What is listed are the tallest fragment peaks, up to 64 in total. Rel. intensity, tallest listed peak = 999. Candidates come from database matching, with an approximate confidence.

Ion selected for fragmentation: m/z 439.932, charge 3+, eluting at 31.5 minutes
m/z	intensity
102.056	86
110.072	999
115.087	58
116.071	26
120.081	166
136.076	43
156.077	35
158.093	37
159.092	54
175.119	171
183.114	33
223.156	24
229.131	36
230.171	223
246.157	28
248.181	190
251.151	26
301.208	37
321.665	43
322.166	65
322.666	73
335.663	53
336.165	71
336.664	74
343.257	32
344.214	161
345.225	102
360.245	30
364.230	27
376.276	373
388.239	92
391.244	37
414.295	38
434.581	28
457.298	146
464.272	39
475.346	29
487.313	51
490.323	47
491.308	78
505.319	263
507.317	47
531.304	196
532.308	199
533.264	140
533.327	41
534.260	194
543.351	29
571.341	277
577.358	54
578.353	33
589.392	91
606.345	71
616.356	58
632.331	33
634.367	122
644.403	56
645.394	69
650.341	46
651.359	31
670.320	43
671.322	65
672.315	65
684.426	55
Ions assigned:
- y1, 376.276
- y2, 505.319
- y3, 634.367
- b1, 344.214
- b2, 457.298
- b3, 571.341
- b4, 684.426
- y2-H2O, 487.313
- y3-H2O, 616.356
- a3, 543.351
- imm(E), 102.056
- intact tag, 230.171
Possible identities:
- [+229.1629]-NLNLEEK[+229.1629], probability 99%
Mods: a TMT 6/10/11-plex tag on the N-terminus and a TMT 6/10/11-plex tag on K7 | Formula: C52[13C]8H102N12[15N]2O18 | Monoisotopic mass: 1316.7706 Da | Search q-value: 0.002 | Stretches of unproven order: none
Likely co-fragmented peptide: [+229.1629]-MGDHLWVAR/3 at m/z 438.57, with y1 175.119, y2 246.157, y3 345.225, y4 531.304, b3 533.264, b4 670.320

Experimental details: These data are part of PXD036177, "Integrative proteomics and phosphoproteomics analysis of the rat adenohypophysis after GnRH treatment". Organism(s): Rattus norvegicus. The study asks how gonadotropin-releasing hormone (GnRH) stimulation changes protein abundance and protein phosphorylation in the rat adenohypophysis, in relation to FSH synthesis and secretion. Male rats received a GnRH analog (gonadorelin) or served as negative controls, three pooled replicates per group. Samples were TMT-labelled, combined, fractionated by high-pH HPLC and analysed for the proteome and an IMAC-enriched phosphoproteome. Recorded for this sample: material: adenohypophysis; multiplexed conditions: negative control and GnRH (gonadorelin) treated. Proteolytic enzyme: trypsin. Instrument used: Q Exactive HF. Fragmentation used: HCD.